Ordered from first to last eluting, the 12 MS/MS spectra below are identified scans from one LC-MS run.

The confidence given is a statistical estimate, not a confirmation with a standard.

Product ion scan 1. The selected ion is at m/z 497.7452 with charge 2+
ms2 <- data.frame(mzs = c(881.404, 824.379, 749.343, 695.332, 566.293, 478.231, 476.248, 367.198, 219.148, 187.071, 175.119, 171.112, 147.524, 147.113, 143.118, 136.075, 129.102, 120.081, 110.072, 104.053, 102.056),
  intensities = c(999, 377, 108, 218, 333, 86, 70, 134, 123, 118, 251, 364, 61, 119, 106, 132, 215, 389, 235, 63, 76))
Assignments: 102.056: immonium E; 129.102: y1-H2O+; 136.075: immonium Y; 143.118: a2+; 147.113: y1+; 171.112: b2+; 187.071: internal GE; 367.198: y3+; 478.231: y4-NH3+; 566.293: y5+; 695.332: y6+; 824.379: y7+; 881.404: y8+
Best match: LGEEAQGYK
Estimated confidence: 0.99

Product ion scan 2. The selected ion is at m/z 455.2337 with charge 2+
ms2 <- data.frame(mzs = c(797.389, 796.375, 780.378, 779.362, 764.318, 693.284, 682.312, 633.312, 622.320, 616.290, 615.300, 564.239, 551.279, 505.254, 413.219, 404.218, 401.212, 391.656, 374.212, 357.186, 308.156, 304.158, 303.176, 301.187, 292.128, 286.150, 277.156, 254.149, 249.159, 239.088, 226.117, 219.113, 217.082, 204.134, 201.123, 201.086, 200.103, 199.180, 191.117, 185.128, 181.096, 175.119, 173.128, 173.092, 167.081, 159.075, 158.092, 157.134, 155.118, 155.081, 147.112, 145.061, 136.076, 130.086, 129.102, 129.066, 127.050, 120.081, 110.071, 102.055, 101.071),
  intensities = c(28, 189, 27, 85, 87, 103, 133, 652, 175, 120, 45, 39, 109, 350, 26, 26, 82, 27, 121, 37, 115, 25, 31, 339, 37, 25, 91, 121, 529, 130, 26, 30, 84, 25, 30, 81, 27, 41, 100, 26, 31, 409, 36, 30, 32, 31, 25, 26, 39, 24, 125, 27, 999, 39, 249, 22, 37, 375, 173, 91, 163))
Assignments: 101.071: immonium Q; 136.076: immonium Y; 158.092: y1-NH3+; 175.119: y1+; 200.103: internal AQ; 249.159: a2+; 277.156: b2+; 286.150: y2-NH3+; 292.128: internal YQ; 303.176: y2+; 357.186: y3-NH3+; 374.212: y3+; 505.254: y4+; 616.290: y5-NH3+; 633.312: y5+; 796.375: y6+
Best match: LYQMAQR
Estimated confidence: 0.99

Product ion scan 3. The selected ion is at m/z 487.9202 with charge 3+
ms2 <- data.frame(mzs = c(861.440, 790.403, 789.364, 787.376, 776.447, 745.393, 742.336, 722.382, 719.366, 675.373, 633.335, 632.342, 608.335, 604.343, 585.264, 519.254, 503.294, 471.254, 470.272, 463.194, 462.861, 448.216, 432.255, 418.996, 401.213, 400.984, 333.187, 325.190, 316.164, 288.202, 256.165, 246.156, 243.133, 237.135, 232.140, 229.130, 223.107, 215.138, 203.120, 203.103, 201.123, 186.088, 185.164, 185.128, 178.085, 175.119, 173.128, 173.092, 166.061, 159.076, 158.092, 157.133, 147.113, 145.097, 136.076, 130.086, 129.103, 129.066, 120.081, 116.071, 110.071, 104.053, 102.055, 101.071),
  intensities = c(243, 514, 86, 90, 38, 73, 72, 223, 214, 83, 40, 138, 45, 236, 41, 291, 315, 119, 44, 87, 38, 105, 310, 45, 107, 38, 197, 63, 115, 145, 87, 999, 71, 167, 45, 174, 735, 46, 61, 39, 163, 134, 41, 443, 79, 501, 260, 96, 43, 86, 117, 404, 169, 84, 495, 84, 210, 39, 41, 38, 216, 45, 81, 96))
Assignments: 101.071: immonium Q; 110.071: immonium H; 136.076: immonium Y; 158.092: y1-NH3+; 175.119: y1+; 232.140: y2+; 237.135: b2+; 316.164: y3-NH3+; 333.187: y3+; 432.255: y4+; 503.294: y5+; 604.343: y6+; 675.373: y7+; 787.376: b7+
Best match: VHTTYGQATAVTGR
Estimated confidence: 0.99
Another precursor seems to contribute: IAASLASGER [z=2] - 185.128: b2+; 256.165: b3+; 448.216: y4+; 519.254: y5+; 719.366: y7+; 790.403: y8+; 861.440: y9+

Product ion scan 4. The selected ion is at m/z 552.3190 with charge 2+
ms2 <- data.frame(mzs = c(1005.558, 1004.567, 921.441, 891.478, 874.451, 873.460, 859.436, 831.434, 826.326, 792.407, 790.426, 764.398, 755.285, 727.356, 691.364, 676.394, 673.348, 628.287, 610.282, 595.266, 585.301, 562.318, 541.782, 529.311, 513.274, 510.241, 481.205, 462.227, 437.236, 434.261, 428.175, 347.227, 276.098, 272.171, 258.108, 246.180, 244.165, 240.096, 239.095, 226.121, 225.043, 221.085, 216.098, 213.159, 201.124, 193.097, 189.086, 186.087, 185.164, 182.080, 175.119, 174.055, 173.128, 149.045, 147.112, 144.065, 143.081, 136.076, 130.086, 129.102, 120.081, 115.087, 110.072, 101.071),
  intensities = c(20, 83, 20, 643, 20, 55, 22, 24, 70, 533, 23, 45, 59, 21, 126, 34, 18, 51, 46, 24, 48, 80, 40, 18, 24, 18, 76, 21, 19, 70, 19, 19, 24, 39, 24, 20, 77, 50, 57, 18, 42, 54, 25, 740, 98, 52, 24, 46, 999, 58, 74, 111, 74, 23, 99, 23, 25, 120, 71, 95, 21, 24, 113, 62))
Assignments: 101.071: immonium Q; 129.102: y1-H2O+; 130.086: y1-NH3+; 147.112: y1+; 173.128: internal VT-CO; 185.164: a2+; 189.086: internal ST; 201.124: internal VT; 213.159: b2+; 216.098: internal QS; 240.096: internal EQ-H2O; 246.180: y2+; 258.108: internal EQ; 347.227: y3+; 434.261: y4+; 437.236: y8-H2O++; 562.318: y5+; 673.348: y6-H2O+; 691.364: y6+; 792.407: y7+; 873.460: y8-H2O+; 874.451: y8-NH3+; 891.478: y8+; 1004.567: y9+
Best match: VLVTEQSTVK
Estimated confidence: 0.99

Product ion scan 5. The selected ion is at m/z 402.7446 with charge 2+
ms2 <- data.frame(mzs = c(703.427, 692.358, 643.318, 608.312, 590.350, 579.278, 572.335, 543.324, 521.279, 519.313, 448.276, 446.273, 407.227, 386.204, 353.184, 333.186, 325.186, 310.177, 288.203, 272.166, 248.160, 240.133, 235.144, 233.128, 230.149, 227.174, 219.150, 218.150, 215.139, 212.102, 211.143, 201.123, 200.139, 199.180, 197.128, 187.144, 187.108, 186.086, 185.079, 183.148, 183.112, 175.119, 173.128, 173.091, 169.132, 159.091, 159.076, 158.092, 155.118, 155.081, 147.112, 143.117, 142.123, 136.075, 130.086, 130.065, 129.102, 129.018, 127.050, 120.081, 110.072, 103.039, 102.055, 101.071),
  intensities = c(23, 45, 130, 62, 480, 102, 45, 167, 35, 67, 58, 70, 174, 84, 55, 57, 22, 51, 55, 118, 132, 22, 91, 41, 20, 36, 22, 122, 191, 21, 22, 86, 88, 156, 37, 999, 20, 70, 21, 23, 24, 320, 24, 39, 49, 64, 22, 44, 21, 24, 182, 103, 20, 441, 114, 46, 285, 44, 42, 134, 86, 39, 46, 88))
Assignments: 129.102: y1-H2O+; 130.086: y1-NH3+; 147.112: y1+; 187.144: a2+; 197.128: b2-H2O+; 215.139: b2+; 230.149: y2-H2O+; 248.160: y2+; 448.276: y4+; 519.313: y5+; 572.335: y6-H2O+; 590.350: y6+; 703.427: y7+
Best match: TLAASLTK
Estimated confidence: 0.99

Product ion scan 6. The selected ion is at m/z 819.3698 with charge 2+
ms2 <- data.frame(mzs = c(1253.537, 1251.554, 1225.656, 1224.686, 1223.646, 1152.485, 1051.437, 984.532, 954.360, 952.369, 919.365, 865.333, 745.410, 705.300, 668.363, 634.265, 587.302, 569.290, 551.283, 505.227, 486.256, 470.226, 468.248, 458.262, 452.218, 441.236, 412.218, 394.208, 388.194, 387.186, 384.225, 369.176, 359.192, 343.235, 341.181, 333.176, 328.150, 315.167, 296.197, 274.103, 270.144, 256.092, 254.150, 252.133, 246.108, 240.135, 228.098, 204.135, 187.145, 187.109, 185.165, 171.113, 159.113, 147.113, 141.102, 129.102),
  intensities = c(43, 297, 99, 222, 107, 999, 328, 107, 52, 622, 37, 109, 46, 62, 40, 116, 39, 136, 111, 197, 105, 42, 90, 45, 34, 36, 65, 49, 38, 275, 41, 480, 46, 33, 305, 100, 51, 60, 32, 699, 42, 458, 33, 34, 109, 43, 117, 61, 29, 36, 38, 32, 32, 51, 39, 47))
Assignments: 129.102: y1-H2O+; 147.113: y1+; 187.109: y2-NH3+; 204.135: y2+; 246.108: a3+; 256.092: b3-H2O+; 274.103: b3+; 315.167: y3-H2O+; 333.176: y3+; 359.192: a4+; 369.176: b4-H2O+; 387.186: b4+; 458.262: a5+; 468.248: b5-H2O+; 486.256: b5+; 505.227: y5+; 569.290: b6-H2O+; 587.302: b6+; 634.265: y6+; 668.363: b7-H2O+; 705.300: y7+; 865.333: y8+; 952.369: y9+; 1051.437: y10+; 1152.485: y11+; 1251.554: y12+
Best match: DGTLVTVSC[Carbamidomethyl]AEGDEGK
Estimated confidence: 0.99

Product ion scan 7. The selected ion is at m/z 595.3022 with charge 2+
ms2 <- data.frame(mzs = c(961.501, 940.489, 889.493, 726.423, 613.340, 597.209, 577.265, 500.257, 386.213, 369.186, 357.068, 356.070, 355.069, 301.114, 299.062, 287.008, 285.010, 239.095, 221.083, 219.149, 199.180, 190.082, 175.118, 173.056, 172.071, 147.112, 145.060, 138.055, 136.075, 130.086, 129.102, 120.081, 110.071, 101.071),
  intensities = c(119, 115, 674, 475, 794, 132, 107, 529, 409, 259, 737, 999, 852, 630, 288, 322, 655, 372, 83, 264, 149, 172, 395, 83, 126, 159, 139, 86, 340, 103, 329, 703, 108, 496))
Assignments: 101.071: immonium Q; 136.075: immonium Y; 145.060: a2+; 173.056: b2+; 175.118: y1+; 301.114: b3+; 369.186: y3-NH3+; 386.213: y3+; 500.257: y4+; 577.265: b5+; 613.340: y5+; 726.423: y6+; 889.493: y7+
Best match: DGQYLLNPNR
Estimated confidence: 0.99

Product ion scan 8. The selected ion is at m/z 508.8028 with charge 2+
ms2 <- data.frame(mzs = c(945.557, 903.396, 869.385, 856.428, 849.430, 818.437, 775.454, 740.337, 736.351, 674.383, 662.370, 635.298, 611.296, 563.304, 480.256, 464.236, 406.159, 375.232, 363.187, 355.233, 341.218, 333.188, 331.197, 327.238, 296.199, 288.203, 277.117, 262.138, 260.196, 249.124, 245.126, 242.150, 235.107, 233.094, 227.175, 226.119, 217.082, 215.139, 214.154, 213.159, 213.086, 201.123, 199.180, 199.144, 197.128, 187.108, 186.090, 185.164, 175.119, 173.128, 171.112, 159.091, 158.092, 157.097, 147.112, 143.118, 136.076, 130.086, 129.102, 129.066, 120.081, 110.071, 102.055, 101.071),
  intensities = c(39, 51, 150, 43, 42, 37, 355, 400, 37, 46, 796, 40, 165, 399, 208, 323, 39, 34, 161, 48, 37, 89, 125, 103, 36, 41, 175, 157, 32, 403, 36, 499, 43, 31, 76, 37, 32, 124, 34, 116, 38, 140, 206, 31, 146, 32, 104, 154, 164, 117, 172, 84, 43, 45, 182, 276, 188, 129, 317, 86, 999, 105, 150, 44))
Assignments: 101.071: a2+; 129.066: b2+; 129.102: y1-H2O+; 130.086: y1-NH3+; 147.112: y1+; 214.154: a3+; 242.150: b3+; 262.138: y2+; 327.238: a4+; 355.233: b4+; 363.187: y3+; 464.236: y4+; 563.304: y5+; 662.370: y6+; 775.454: y7+; 945.557: y9+
Best match: AGLIVVTTDK
Estimated confidence: 0.99

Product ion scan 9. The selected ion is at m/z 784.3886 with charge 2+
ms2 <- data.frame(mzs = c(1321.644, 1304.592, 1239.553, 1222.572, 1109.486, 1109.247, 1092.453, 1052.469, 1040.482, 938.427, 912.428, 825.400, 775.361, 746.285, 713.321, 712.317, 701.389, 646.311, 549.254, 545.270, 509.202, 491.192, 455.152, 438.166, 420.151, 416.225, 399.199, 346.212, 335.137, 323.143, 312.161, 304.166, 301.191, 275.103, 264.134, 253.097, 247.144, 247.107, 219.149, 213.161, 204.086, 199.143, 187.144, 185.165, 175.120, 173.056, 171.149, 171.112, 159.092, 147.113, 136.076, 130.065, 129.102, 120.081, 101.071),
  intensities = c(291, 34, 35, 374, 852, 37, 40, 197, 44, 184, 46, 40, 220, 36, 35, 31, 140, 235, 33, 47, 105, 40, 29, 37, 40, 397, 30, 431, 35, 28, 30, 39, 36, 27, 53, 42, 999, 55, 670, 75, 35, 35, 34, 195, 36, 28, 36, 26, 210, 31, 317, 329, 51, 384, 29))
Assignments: 120.081: immonium F; 136.076: immonium Y; 171.112: internal IG; 171.149: internal VV-CO; 175.120: y1+; 185.165: internal VI-CO; 199.143: internal VV; 213.161: internal VI; 219.149: a2+; 247.144: b2+; 335.137: internal GNY; 346.212: b3+; 399.199: y4-NH3+; 416.225: y4+; 545.270: y5+; 646.311: y6+; 775.361: y7+; 938.427: y8+; 1052.469: y9+; 1092.453: y10-NH3+; 1109.486: y10+; 1222.572: y11+; 1321.644: y12+
Best match: FVVIGNYETEPSGR
Estimated confidence: 0.99

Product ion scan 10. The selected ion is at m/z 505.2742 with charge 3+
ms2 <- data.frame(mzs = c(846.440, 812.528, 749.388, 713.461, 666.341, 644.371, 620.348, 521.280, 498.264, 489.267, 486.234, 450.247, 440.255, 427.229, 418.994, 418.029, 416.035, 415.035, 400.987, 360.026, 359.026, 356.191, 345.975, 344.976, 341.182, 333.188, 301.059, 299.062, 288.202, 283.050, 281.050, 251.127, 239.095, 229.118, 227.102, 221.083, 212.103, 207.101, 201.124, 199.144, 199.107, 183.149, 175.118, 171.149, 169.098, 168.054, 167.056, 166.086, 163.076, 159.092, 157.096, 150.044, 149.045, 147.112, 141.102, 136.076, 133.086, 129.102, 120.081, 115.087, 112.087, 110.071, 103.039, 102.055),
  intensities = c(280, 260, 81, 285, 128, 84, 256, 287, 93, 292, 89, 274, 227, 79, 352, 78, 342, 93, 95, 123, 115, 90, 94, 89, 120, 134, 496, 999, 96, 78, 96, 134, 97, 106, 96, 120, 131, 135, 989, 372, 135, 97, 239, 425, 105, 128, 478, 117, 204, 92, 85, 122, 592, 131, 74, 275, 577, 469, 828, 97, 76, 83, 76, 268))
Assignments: 102.055: immonium E; 112.087: immonium R-NH3; 120.081: immonium F; 175.118: y1+; 201.124: a2+; 229.118: b2+; 341.182: internal PATA; 450.247: y4+; 498.264: b5+; 521.280: y5+; 620.348: y6+; 749.388: y7+; 846.440: y8+
Best match: DLPATAVPEVAFAGR
Estimated confidence: 0.98

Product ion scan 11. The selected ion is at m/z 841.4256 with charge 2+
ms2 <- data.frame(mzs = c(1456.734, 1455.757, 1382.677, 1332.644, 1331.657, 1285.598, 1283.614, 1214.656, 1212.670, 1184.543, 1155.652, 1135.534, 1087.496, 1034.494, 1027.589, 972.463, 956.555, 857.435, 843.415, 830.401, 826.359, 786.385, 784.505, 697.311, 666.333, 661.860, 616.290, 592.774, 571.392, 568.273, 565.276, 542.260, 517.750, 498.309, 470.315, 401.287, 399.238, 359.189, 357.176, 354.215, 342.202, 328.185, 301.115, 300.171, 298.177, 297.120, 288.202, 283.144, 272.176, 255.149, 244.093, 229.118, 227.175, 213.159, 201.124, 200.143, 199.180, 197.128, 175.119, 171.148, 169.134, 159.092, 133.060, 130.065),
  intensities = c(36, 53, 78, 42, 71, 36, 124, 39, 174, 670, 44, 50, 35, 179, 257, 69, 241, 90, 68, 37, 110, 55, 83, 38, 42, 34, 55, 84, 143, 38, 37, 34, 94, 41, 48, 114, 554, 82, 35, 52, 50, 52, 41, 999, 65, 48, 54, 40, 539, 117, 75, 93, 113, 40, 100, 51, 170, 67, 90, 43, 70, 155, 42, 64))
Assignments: 159.092: immonium W; 169.134: internal VP-CO; 197.128: internal VP; 213.159: internal LV; 244.093: internal DAG; 272.176: a2+; 300.171: b2+; 357.176: internal DAGL; 359.189: y3+; 399.238: b3+; 470.315: a4+; 498.309: b4+; 592.774: y11++; 616.290: y5+; 786.385: y7+; 857.435: y8+; 972.463: y9+; 1087.496: y10+; 1184.543: y11+; 1283.614: y12+; 1382.677: y13+
Best match: WLVVPDDAGLQEPDK
Estimated confidence: 0.99
Another precursor seems to contribute: LLDQGQAGDNVGILLR [z=2] - 175.119: y1+; 227.175: b2+; 288.202: y2+; 342.202: b3+; 401.287: y3+; 571.392: y5+; 784.505: y7+; 956.555: y9+; 1027.589: y10+; 1155.652: y11+; 1212.670: y12+; 1455.757: y14+

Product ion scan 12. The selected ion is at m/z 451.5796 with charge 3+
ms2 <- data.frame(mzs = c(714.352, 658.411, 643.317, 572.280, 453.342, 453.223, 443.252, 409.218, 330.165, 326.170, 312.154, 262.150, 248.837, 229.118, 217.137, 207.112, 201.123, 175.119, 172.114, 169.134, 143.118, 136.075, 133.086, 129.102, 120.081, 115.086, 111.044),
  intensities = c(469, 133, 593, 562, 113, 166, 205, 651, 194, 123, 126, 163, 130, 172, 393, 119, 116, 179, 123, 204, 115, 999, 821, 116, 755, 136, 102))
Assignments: 120.081: immonium F; 136.075: immonium Y; 175.119: y1+; 201.123: a2+; 229.118: b2+; 262.150: y2+; 312.154: b3-H2O+; 330.165: b3+; 409.218: y3+; 443.252: b4+; 572.280: y4+; 643.317: y5+; 714.352: y6+
Best match: VETLPVAAYFSR
Estimated confidence: 0.99

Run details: Protein digestion was performed with trypsin. The instrument in this experiment was Q Exactive HF; ions were fragmented by HCD.